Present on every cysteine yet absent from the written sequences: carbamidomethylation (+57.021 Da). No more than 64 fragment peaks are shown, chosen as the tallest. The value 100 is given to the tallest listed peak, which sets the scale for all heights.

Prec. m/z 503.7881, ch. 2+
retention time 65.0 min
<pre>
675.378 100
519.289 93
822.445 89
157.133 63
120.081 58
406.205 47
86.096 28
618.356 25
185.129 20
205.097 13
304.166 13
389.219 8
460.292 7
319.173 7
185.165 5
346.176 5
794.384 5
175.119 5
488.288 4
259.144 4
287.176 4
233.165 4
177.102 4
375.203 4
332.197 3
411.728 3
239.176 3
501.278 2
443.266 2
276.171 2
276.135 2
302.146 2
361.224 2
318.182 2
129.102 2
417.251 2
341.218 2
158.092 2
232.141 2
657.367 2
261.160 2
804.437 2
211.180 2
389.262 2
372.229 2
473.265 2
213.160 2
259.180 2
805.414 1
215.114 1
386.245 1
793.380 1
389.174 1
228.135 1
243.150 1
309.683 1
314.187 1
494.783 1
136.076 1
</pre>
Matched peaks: 175.119 y1; 232.141 y2; 319.173 y3; 406.205 y4; 519.289 y5; 618.356 y6; 309.683 y6++; 675.378 y7; 822.445 y8; 411.728 y8++; 185.129 b2; 332.197 b3; 389.219 b4; 488.288 b5; 158.092 y1-NH3; 215.114 y2-NH3; 302.146 y3-NH3; 389.174 y4-NH3; 501.278 y5-H2O; 657.367 y7-H2O; 804.437 y8-H2O; 805.414 y8-NH3; 314.187 b3-H2O; 157.133 a2; 361.224 a4; 460.292 a5; 494.783 prec-H2O++; 177.102 FG-CO internal; 185.165 VI-CO internal; 205.097 FG internal; 213.160 VI internal; 233.165 LF-CO internal; 261.160 LF internal; 304.166 FGV internal; 318.182 LFG internal; 417.251 LFGV internal; 86.096 imm L/I; 120.081 imm F
Suggested sequence: ALFGVISSGR [99%]
Modified residues: none
Chemical formula: C45H75N13O13
Calculated mass: 1005.5607 Da
Error: +0.9 ppm
Backbone bonds with an ion: 8 of 9
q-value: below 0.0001
Protein: Uncharacterized protein (KIW84_071551, A0A9D4ZTV3)
Protein positions: 83-92
Order not fixed by the main ion series: A1-L2

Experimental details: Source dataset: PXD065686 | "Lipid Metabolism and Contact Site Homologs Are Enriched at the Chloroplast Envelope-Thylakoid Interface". Species: Lathyrus oleraceus. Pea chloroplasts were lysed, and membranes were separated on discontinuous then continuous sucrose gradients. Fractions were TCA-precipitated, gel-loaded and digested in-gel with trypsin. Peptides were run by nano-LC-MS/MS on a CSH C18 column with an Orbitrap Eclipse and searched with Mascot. The sample: material: chloroplast membrane fraction; extract: sucrose gradient membrane fraction, in-gel tryptic digest. The digesting enzyme was trypsin. The measurements were made on Orbitrap Eclipse.